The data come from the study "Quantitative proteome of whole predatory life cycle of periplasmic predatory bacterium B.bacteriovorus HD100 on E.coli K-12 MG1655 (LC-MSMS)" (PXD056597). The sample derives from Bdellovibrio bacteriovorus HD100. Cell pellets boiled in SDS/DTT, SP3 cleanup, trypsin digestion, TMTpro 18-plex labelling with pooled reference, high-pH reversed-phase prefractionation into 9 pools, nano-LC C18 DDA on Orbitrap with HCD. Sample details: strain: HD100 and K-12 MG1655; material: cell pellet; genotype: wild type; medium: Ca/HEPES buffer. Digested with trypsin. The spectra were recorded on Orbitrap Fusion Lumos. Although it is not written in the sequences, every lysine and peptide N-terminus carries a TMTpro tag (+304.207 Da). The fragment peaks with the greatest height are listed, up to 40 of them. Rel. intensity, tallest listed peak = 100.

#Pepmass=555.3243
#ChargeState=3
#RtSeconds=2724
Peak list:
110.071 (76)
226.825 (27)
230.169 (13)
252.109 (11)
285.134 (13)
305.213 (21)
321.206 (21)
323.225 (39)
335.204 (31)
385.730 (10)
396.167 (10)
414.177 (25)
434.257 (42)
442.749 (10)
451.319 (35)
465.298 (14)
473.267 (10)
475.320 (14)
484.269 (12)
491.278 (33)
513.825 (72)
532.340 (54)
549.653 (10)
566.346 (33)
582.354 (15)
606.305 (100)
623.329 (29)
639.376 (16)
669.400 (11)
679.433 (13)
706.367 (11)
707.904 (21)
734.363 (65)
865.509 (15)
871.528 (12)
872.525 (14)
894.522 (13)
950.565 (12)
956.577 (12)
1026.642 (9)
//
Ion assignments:
mz,ion
451.319,y1 +K
566.346,y2 +D
679.433,y3 +L
894.522,y6 +GGT
475.320,b2 +GL
532.340,b3 +G
669.400,b4 +H
335.204,b4 2+
385.730,b5 2+ +T
442.749,b7 2+ +GG
484.269,b8-H2O 2+
549.653,precursor-NH3 3+
110.071,imm H
305.213,tag ion
Leading candidate: GLGHTGGTLDK
ID confidence: 0.99
Formula: C60[13C]14H124N16[15N]4O22; Precursor mass error: -2.4 ppm; Matched intensity: 34%; From protein: thymidine phosphorylase (pdp, Q6MGR7); Taxon: Bdellovibrio bacteriovorus; Observed mass: 1662.951 Da; Order not shown by the fragments: G1-L2